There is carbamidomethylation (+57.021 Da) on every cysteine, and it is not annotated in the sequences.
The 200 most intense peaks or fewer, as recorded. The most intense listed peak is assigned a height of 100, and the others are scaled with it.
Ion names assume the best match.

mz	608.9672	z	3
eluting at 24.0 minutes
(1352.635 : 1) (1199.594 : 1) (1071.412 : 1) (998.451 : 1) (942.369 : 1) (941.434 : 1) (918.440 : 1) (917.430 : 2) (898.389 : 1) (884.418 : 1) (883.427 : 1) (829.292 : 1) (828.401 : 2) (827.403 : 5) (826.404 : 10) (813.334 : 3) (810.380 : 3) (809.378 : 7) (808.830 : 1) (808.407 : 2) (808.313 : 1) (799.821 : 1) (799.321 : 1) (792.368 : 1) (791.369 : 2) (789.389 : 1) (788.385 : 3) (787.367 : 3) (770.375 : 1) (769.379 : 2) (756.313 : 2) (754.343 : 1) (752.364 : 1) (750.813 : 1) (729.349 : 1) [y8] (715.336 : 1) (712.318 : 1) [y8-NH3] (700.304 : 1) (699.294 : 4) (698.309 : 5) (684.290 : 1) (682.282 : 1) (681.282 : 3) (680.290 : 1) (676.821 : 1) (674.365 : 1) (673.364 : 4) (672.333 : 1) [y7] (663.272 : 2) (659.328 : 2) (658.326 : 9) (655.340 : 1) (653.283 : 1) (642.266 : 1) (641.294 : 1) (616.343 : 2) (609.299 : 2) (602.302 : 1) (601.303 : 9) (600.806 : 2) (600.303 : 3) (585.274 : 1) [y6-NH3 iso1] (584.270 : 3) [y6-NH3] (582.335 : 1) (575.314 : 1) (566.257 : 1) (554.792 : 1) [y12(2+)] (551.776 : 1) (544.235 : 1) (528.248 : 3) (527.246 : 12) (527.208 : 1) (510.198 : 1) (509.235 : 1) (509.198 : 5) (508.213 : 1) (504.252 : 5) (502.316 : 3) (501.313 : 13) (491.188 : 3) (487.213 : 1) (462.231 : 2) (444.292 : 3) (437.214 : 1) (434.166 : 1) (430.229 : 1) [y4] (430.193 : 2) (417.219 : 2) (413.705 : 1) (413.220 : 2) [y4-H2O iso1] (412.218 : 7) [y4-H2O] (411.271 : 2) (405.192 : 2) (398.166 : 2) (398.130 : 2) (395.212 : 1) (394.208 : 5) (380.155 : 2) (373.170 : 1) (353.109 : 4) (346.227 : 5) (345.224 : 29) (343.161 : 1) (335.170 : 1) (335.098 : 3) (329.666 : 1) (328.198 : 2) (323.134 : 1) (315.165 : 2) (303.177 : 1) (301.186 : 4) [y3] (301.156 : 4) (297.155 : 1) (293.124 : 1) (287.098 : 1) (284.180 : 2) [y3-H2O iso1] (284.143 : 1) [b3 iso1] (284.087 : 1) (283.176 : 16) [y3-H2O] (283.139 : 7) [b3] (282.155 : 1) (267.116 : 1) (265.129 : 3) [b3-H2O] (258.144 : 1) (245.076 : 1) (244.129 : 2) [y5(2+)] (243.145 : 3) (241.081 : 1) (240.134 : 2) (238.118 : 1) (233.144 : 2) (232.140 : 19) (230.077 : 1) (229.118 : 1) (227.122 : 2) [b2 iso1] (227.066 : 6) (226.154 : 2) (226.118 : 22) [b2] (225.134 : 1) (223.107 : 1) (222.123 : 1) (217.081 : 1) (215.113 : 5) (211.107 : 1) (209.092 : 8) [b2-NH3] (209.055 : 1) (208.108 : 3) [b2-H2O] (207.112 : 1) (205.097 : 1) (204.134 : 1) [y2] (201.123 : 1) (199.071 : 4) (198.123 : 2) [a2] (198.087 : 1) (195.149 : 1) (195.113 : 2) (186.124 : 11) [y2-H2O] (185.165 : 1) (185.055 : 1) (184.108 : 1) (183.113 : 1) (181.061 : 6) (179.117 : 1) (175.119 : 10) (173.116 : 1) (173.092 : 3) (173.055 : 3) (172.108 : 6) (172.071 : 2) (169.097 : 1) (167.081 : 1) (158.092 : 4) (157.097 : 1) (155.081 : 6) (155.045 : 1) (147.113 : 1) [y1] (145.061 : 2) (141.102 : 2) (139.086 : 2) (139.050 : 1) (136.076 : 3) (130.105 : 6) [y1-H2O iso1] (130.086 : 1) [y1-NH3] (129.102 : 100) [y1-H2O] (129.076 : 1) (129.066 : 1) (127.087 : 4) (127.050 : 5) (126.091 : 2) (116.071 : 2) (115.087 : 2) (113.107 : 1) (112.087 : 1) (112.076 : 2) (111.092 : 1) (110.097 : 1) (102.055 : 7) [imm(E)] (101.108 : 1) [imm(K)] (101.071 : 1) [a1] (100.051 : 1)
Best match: QPGVMGFPGPKGANGEPGK, probability 0.60; alternatively QPGVMGFPGKPGANGEPGK, probability 0.25
Observed mass: 1823.880 Da

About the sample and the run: The biological source of the sample is Mus musculus. Sample details: strain: Fh1-/- clone 1 cell line; material: cells; genotype: Fh1 knockout; time: 48 hours culture; extract: RIME immunoprecipitation, on-bead tryptic digest. Protease used: trypsin. The mass spectrometer used was Q Exactive HF, with HCD as the fragmentation method.